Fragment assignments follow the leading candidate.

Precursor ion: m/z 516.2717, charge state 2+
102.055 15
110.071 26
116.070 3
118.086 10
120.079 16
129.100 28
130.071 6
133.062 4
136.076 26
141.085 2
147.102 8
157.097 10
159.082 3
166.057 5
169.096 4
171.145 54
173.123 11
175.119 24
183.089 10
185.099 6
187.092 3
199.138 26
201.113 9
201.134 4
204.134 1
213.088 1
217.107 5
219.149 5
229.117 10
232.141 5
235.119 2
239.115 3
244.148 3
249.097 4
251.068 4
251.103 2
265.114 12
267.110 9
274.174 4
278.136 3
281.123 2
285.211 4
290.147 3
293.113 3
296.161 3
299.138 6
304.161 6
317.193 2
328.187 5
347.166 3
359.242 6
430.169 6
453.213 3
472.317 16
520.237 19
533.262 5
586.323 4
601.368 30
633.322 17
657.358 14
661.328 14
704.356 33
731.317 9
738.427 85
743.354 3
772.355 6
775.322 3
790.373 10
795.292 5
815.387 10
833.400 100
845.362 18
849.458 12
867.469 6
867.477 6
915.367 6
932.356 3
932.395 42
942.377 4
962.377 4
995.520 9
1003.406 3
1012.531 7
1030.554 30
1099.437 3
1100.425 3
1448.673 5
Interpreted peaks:
y1: 175.119
y2: 304.161
y4: 520.237
y5: 633.322
y6: 704.356
y7: 833.400
b3: 328.187
y7-H2O: 815.387
Imm-E: 102.055
Possible sequences:
- VVEALSEER, 99%
PTMs: none | Chemical formula: C43H74N12O17 | Monoisotopic mass: 1030.5295 Da | Mass error: -0.6 ppm | Matched intensity: 23% | Backbone bonds with an ion: 6 of 8 | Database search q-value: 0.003 | Neutral mass: 1030.529 Da | Residues whose order the peaks leave open: S6-E7

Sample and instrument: Proteolysis was carried out with trypsin.